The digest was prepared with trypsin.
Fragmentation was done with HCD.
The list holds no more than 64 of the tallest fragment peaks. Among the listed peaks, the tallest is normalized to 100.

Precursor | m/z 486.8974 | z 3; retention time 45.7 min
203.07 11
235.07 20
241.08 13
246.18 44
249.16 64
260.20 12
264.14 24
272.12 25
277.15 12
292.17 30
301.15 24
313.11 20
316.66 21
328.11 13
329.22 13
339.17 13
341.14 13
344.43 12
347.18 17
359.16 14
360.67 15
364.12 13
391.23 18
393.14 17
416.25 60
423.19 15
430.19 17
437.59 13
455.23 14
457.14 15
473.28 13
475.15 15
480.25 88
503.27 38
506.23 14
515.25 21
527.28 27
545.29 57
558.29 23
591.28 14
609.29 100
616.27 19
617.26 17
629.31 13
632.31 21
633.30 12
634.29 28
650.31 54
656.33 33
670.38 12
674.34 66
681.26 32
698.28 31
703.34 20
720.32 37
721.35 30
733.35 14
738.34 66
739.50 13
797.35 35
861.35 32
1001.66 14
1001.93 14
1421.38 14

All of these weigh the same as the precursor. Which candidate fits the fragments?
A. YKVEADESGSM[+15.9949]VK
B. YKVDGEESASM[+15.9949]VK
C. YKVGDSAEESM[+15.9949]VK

(C)

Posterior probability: 99%
Fragment matches: 246.18 = y2; 480.25 = y4; 609.29 = y5; 738.34 = y6; 292.17 = b2; 391.23 = b3; 650.31 = b6; 721.35 = b7; 329.22 = y3-CH4SO; 416.25 = y4-CH4SO; 545.29 = y5-CH4SO; 591.28 = y5-H2O; 674.34 = y6-CH4SO; 720.32 = y6-H2O; 360.67 = y6-H2O++; 632.31 = b6-H2O; 316.66 = b6-H2O++; 703.34 = b7-H2O; 272.12 = internal-VGD; 359.16 = internal-VGDS; 364.12 = internal-ESM[+15.9949]